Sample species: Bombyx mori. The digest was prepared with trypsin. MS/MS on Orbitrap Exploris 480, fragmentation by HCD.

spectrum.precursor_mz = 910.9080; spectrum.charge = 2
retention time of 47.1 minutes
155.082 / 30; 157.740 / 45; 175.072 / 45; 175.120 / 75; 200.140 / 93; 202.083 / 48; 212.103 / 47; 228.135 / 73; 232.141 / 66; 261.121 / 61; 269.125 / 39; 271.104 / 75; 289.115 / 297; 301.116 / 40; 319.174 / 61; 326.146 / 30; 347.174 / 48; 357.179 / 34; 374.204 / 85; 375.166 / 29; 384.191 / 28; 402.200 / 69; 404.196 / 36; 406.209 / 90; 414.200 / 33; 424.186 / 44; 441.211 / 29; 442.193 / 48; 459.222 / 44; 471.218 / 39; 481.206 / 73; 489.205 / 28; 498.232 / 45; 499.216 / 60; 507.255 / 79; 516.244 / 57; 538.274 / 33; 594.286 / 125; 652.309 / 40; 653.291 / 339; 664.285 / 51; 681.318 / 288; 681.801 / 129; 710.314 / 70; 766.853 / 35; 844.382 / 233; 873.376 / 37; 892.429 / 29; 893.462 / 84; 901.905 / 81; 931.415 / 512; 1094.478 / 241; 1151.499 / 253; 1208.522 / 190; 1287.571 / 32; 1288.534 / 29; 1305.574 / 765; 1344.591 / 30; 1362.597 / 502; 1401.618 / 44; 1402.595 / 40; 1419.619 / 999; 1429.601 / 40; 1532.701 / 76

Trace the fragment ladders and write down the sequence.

In neutral form, the 2+ precursor at m/z 910.9080 has a mass of 1819.801 Da.

y ions, from the C-terminus, starting at water plus a proton (19.018):
y1 175.120: +156.102 = R
y2 232.141: +57.021 = G
y3 319.174: +87.033 = S
y4 406.209: +87.035 = S
y5 507.255: +101.046 = T
y6 594.286: +87.031 = S
y7 681.318: +87.032 = S
y8 844.382: +163.064 = Y
y9 931.415: +87.033 = S
y10 1094.478: +163.063 = Y
y11 1151.499: +57.021 = G
y12 1208.522: +57.023 = G
y13 1305.574: +97.052 = P
y14 1362.597: +57.023 = G
y15 1419.619: +57.022 = G
y16 1532.701: +113.082 = L/I
MH+ exceeds the last y ion by 288.11, corresponding to tentatively C(+57.02) + K, or C(+57.02) + Q, order unknown

The b ions, taken from the N-terminus, build up from a proton (1.007):
b2 175.072: +174.065 = perhaps S + S
b3 289.115: +114.043 = N
b4 402.200: +113.085 = L/I
b5 459.222: +57.022 = G
b6 516.244: +57.022 = G

Putting the steps together: <174.065>NLGGPGGYSYSSTSSGR. This is not a full sequence. Leu and Ile weigh the same, so both are written L.

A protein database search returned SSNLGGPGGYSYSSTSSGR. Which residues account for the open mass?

SS accounts for the 174.065 gap (calc. 174.064).
Whole peptide: calculated 1819.797 Da, measured 1819.801.

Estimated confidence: high
Marked peaks: {"155.082": "internal-GP", "175.072": "b2+", "175.120": "y1+", "200.140": "internal-NL-CO", "202.083": "internal-SN", "212.103": "internal-GGP", "228.135": "internal-NL", "232.141": "y2+", "261.121": "a3+", "269.125": "internal-GGPG", "271.104": "b3-H2O+", "289.115": "b3+", "319.174": "y3+", "374.204": "a4+", "375.166": "internal-PGGY", "384.191": "b4-H2O+", "402.200": "b4+", "406.209": "y4+", "441.211": "b5-H2O+", "442.193": "b5-NH3+", "459.222": "b5+", "498.232": "b6-H2O+", "499.216": "b6-NH3+", "507.255": "y5+", "516.244": "b6+", "594.286": "y6+", "652.309": "b8-H2O+", "653.291": "y13++", "664.285": "y7-NH3+", "681.318": "y7+", "681.801": "y14++", "710.314": "y15++", "766.853": "y16++", "844.382": "y8+", "873.376": "b10-NH3+", "901.905": "precursor-H2O++", "931.415": "y9+", "1094.478": "y10+", "1151.499": "y11+", "1208.522": "y12+", "1287.571": "y13-H2O+", "1305.574": "y13+", "1344.591": "y14-H2O+", "1362.597": "y14+", "1401.618": "y15-H2O+", "1402.595": "y15-NH3+", "1419.619": "y15+", "1532.701": "y16+"}